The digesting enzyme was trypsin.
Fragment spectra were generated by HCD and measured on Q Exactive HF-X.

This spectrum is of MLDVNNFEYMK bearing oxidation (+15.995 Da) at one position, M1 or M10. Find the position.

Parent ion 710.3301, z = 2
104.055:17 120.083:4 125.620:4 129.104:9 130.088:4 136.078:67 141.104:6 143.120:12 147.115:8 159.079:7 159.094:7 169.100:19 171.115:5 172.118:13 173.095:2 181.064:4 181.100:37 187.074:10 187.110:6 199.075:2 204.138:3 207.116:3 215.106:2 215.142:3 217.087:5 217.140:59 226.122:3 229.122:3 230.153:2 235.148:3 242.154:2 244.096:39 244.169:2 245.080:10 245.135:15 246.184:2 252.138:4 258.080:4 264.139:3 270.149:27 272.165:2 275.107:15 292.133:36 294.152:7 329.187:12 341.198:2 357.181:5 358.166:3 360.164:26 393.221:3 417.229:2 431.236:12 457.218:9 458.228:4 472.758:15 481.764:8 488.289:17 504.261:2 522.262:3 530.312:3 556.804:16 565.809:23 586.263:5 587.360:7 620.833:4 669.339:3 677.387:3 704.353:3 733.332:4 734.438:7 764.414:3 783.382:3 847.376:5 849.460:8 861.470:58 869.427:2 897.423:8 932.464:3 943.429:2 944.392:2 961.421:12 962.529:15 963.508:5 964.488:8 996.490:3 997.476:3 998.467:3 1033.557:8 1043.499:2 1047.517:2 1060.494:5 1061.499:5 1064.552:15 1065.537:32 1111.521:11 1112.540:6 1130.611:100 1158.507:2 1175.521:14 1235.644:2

b_2 at 245.135, b_3 at 360.164 and y_9 at 1175.521 will fit M10 but will not fit M1. The peptide is MLDVNNFEYM[Oxidation]K; the site is M10.

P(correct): 99%
Fragment matches:
104.055	immonium M
120.083	immonium F
129.104	y_1-H2O
130.088	y_1-NH3
136.078	immonium Y
147.115	y_1
217.140	a_2
230.153	y_2-CH4SO
245.135	b_2
294.152	y_2
358.166	y_5-H2O(2+)
360.164	b_3
393.221	y_3-CH4SO
457.218	y_3
522.262	y_4-CH4SO
586.263	y_4
733.332	y_5
783.382	y_6-CH4SO
847.376	y_6
897.423	y_7-CH4SO
944.392	y_7-NH3
961.421	y_7
996.490	y_8-CH4SO
1060.494	y_8
1061.499	y_8 M+1
1111.521	y_9-CH4SO
1175.521	y_9